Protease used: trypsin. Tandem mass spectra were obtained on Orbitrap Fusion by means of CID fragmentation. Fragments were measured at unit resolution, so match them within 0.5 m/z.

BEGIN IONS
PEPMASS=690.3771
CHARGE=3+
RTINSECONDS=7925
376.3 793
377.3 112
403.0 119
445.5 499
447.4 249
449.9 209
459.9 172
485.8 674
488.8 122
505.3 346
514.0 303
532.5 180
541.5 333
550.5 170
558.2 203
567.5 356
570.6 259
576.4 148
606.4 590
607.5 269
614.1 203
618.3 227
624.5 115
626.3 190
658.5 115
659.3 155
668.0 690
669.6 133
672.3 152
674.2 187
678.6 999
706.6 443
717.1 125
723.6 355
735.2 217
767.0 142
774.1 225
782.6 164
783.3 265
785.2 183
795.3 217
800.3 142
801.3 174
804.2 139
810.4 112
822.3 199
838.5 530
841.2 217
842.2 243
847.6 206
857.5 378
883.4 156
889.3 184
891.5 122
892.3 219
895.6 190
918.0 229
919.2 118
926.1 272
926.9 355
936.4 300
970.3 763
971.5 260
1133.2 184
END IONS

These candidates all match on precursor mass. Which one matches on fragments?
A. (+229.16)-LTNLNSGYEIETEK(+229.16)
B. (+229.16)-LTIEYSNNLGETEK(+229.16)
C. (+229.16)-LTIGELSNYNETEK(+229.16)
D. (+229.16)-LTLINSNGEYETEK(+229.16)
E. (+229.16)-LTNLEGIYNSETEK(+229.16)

Which one? E, (+229.16)-LTNLEGIYNSETEK(+229.16). Compare the matched b and y ions: 7 for A, 7 for B, 6 for C, 6 for D and 12 for E.

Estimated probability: 0.99
Fragment ions:
376.3 y1
668.0 b10++
485.8 b7++
606.4 y3
838.5 b13-H2O++
857.5 b6
567.5 b8++
723.6 b11-H2O++
505.3 y2
936.4 y6
607.5 y3 13C
735.2 y4
847.6 b13++
558.2 b3
822.3 y5
550.5 y7++
624.5 b9++
377.3 y1 13C